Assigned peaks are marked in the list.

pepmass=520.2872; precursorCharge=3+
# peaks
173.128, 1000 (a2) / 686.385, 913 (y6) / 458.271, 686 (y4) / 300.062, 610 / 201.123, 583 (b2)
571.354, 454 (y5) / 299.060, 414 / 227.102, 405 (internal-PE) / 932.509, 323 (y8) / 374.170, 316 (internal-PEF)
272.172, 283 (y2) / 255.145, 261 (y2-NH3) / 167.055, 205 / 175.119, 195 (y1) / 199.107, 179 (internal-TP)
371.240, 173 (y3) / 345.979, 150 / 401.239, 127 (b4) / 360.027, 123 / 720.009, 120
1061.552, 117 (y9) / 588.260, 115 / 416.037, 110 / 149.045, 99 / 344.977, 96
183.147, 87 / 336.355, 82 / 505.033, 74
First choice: SIVTPEFVDLSVPR
Posterior probability: 0.99
PTMs: none
Molecular formula: C71H115N17O22
Precursor error: -0.3 ppm
Bond coverage: 10 of 13
Species: Homo sapiens
Cleavage: one end was not made by the enzyme
Residues the ladder does not order: S1-I2, V3-T4, F7-V8

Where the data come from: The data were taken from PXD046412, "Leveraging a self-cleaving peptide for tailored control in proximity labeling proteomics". The sample analysed here came from Homo sapiens. Experimental condition: material: cells; extract: streptavidin pull-down of biotinylated proteins. Peptides were produced with trypsin as the protease. Instrument of acquisition: Q Exactive HF. The peak lists were processed by MaxQuant, which moves fragments of known charge to their 1+ m/z.